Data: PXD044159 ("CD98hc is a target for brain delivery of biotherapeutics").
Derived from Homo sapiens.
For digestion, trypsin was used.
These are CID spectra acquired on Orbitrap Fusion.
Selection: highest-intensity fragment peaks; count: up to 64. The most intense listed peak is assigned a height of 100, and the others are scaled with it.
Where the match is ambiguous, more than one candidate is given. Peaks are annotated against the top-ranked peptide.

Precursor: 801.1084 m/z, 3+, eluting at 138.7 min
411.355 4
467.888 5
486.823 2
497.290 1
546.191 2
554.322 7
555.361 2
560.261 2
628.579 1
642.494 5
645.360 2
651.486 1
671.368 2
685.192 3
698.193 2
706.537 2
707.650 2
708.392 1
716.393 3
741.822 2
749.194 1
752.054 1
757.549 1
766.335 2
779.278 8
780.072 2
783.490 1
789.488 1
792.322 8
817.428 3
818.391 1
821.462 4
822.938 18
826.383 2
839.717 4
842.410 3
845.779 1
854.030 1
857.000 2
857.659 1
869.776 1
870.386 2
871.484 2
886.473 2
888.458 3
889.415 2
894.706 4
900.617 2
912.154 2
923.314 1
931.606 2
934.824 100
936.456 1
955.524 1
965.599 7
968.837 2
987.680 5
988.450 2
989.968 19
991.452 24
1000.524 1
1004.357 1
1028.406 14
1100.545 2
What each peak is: y5 (645.36) | y6 +A (716.39) | y7 +T (817.43) | y8 +A (888.46) | y19++ (1000.52) | b5 (671.37) | b7-H2O (871.48)
Matches:
* [+229.1629]-TAPATMSTPTILVATAVHAYR	highly likely, 90%
Modifications: a TMT 6/10/11-plex tag on the N-terminus
Molecular formula: C104[13C]4H178N27[15N]O31S
Precursor error: -0.2 ppm
Intensity explained: 5%
Backbone bonds with an ion: 6 of 20
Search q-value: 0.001
Protein: FK506-binding protein 15 (FKBP15, Q5T1M5)
Residues: 64-84
Observed mass: 2400.303 Da
Residues the ladder does not order: T1-A2, P3-T5, M6-V13, V17-R21